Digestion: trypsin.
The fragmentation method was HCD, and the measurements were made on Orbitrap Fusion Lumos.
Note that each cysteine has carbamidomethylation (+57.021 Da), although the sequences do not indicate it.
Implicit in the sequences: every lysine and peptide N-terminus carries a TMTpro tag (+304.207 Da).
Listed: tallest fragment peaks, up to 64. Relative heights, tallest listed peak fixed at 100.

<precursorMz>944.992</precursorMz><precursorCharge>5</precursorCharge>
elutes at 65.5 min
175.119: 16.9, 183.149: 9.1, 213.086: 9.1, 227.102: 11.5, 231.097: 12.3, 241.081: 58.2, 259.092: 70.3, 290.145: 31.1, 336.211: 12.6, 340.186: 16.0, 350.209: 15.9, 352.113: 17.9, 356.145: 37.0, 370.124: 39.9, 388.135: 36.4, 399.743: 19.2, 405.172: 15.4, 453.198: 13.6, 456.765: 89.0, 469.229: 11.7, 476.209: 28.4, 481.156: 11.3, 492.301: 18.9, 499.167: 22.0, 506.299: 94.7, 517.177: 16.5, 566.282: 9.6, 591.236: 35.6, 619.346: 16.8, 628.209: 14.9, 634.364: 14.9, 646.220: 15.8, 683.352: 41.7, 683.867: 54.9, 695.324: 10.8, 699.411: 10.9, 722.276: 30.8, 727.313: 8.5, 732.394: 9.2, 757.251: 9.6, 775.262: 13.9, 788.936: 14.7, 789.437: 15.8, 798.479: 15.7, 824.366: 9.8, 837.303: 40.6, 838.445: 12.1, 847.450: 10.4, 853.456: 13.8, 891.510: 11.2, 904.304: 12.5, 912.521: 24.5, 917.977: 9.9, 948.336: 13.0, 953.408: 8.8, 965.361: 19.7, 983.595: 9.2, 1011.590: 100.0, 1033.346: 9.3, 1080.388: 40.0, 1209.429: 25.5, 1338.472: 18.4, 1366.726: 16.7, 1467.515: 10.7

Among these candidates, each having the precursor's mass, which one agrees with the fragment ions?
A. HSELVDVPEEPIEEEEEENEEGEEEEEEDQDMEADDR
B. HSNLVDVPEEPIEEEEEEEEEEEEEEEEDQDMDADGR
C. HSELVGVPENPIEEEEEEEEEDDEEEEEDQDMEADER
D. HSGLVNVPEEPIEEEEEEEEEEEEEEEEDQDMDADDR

(D)
Counting the matched b and y ions gives 4 for A, 1 for B, 7 for C and 27 for D.

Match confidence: very high, 99%
Fragment annotation:
b7	1011.59
b7²⁺	506.30
b6²⁺	456.77
internal EE	259.09
internal EE-H2O	241.08
b10²⁺	683.87
y7	837.30
y9	1080.39
internal EEE-H2O	370.12
internal PEE	356.15
internal EEE	388.14
y5	591.24
y2	290.15
y6	722.28
y4	476.21
y10	1209.43
b6	912.52
y8	965.36
b5²⁺	399.74
y11	1338.47
y1	175.12
b9²⁺	619.35
b10	1366.73
internal EEEE	517.18
internal EPI	340.19
b4²⁺	350.21
b12²⁺+i	789.44
b5	798.48
y3	405.17
b12²⁺	788.94
b13²⁺	853.46
internal PEEP	453.20
y8-NH3	948.34
internal EE-CO	231.10
internal EEPI	469.23
internal PE	227.10
b4	699.41
internal PEEPIE	695.32
y12	1467.52
b14²⁺	917.98
internal PEEPI	566.28
a7	983.60
b11²⁺	732.39
internal PIEEEE	727.31